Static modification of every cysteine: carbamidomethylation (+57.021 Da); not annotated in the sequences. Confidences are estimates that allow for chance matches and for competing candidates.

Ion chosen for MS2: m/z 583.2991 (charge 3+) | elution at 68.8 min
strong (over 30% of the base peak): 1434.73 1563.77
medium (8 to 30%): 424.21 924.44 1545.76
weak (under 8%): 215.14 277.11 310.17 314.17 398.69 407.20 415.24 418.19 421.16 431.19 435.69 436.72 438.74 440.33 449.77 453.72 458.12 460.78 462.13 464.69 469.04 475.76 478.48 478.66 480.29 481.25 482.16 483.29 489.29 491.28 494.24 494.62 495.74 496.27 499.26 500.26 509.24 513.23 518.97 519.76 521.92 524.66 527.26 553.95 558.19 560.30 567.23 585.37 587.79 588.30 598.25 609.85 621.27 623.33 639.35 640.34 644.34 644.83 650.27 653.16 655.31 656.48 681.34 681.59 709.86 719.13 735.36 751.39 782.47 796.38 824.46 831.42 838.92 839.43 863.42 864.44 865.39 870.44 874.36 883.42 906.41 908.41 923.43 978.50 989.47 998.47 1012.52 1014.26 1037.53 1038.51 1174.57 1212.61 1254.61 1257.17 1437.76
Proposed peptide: ALEFLHLQDGSINYK
Conf.: 99%
Modified residues: none
Elemental formula: C80H122N20O24
Error: -10.6 ppm
Intensity explained: 56%
Cleavages seen: 11 of 14
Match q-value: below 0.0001
Protein: Phosphatidylinositol-glycan-specific phospholipase D (GPLD1, P80109)
Residues: 36-50
Species: Bos taurus
Precursor neutral mass: 1746.875 Da
Order not fixed by the main ion series: G10-I12, Y14-K15
Peak labels:
int EF	277.11
y2	310.17
b3	314.17
y7^2+	398.69
y3-NH3	407.20
y3	424.21
y8-H2O^2+	453.72
int EFLH	527.26
y10^2+	587.79
y10^2+ isotope	588.30
y11^2+	644.34
y6	681.34
y7	796.38
b7	824.46
y14^2+	838.92
y8-H2O	906.41
y8	924.44
y9	1037.53
y10	1174.57
y12	1434.73
y13-H2O	1545.76
y13	1563.77

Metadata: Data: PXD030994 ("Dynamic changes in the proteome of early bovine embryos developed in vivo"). Organism: Bos taurus. Protease for the digest: trypsin. The experiment used timsTOF Pro as its mass spectrometer.